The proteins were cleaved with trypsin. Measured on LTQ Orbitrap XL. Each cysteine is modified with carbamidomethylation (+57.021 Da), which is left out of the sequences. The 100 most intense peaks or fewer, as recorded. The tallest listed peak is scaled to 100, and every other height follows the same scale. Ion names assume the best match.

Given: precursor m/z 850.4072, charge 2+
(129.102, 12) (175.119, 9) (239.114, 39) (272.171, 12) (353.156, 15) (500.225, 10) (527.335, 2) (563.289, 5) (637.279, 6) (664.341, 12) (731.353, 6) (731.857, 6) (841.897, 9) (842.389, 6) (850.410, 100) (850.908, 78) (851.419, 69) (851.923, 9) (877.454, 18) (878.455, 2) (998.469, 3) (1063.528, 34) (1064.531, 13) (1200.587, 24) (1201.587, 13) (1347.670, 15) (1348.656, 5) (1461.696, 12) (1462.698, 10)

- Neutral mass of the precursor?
  1698.800 Da, obtained as 2 × (m/z − 1.00728).

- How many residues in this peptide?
  Residues: 14.

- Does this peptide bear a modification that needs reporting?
  The answer is no.

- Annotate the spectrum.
  175.119 (y1); 563.289 (y5); 664.341 (y6); 877.454 (y8); 1063.528 (y9); 1200.587 (y10); 1347.670 (y11); 1461.696 (y12); 731.353 (y12++); 239.114 (b2); 353.156 (b3); 500.225 (b4); 637.279 (b5); 841.897 (precursor-NH3++); 850.410 (precursor++); 731.857 (y12++ isotope); 850.908 (precursor++ isotope); 878.455 (y8 isotope); 1064.531 (y9 isotope); 1201.587 (y10 isotope); 1462.698 (y12 isotope)

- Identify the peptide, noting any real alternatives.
  THNFHWNVTGPSFR (almost certain)

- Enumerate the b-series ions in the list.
  b2, b3, b4 and b5.

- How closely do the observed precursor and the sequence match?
  -1.0 ppm, based on a calculated m/z of 850.4080.

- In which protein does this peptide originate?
  DNA-binding stress protein (dps, Q88NJ7), residues 33 to 46.